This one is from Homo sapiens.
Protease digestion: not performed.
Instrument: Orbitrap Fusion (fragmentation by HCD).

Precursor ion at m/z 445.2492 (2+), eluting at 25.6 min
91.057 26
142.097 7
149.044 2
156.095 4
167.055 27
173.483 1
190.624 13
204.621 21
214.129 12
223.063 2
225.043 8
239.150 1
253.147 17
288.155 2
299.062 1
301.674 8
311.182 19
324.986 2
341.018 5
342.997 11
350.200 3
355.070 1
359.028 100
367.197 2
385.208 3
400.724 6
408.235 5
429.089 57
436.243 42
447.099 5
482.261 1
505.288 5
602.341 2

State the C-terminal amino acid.
Alanine, A.

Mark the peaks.
- b4^2+, 204.621
- b2, 214.129
- b5^2+, 253.147
- y3, 288.155
- b6^2+, 301.674
- b3, 311.182
- b7^2+, 350.200
- y4-H2O, 367.197
- y4, 385.208
- b8^2+, 400.724
- b4, 408.235
- p-H2O^2+, 436.243
- y5, 482.261
- b5, 505.288
- b6, 602.341

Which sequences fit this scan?
RGPPPPPTA
Confidence in the match: firm

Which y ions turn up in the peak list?
y3, y4 and y5.

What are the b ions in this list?
b2, b3, b4, b5, b6, b7 and b8.

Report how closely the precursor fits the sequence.
Calculated m/z: 445.2482; error: +2.4 ppm.

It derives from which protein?
One cut domain family member 2 (ONECUT2, O95948), residues 79 to 87; it is shared, with other genes numbering 1.